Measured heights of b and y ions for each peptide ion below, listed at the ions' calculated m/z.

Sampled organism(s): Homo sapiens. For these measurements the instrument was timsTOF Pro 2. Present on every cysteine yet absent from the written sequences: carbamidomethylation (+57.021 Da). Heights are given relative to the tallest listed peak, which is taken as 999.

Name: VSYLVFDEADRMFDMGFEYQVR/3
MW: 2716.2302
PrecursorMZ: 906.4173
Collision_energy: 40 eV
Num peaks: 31
350.171 634 b3
402.246 226 y3
463.255 999 b4
515.245 258 y8++
562.324 398 b5
565.309 269 y4
648.317 322 b11++
694.352 140 y5
709.392 118 b6
789.863 849 y12++
824.419 301 b7
841.420 408 y6
844.885 601 b14++
847.377 838 y13++
882.895 644 y14++
898.442 118 y7
938.916 687 b16++
947.417 494 y15++
1004.930 408 y16++
1012.450 215 b17++
1029.482 430 y8
1078.464 623 y17++
1127.998 956 y18++
1144.509 730 y9
1184.541 881 y19++
1266.072 687 y20++
1291.578 236 y10
1295.627 290 b11
1309.588 269 y21++
1426.667 107 b12
1573.736 376 b13

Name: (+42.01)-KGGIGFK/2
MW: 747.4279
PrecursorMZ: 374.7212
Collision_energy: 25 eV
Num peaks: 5
171.113 118 b1
294.181 350 y2
351.203 402 y3
464.287 189 y4
521.308 999 y5

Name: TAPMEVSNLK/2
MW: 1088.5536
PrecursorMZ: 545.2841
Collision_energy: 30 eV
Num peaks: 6
374.240 134 y3
461.272 695 y4
560.340 341 y5
689.383 999 y6
820.423 305 y7
917.476 816 y8